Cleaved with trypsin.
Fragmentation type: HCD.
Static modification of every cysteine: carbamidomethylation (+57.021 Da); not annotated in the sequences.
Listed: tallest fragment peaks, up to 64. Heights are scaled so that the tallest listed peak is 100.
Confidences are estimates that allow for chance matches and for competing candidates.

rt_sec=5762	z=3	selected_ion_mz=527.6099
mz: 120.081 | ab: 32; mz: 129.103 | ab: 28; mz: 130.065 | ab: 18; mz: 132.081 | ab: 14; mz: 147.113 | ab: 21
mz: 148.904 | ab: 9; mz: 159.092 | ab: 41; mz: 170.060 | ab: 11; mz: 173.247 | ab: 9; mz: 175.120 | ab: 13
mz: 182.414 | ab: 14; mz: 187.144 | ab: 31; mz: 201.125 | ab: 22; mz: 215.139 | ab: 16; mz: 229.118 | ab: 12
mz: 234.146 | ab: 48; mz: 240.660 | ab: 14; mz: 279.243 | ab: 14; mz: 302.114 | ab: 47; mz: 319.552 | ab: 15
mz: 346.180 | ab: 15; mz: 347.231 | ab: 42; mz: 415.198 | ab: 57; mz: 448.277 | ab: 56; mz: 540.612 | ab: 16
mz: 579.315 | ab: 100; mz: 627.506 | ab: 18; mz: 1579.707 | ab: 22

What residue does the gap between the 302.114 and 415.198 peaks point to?
The gap amounts to 113.084; the matching residue is leucine or isoleucine (L/I) at residue mass 113.084.

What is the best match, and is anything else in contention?
WDLLMETIMTLSK (confidence 0.99)

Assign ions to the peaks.
579.315 y5, 415.198 b3, 448.277 y4, 234.146 y2, 302.114 b2, 347.231 y3, 159.092 imm W, 187.144 internal TI-CO, 129.103 y1-H2O, 201.125 internal LS, 147.113 y1, 215.139 internal TI, 346.180 internal TIM, 229.118 internal DL

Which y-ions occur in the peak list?
y1, y2, y3, y4 and y5.

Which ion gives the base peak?
The peak at m/z 579.315 comes from y5, that is, the last 5 residues (MTLSK), charge 1+.

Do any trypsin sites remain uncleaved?
Zero missed sites.

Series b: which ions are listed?
b2 and b3.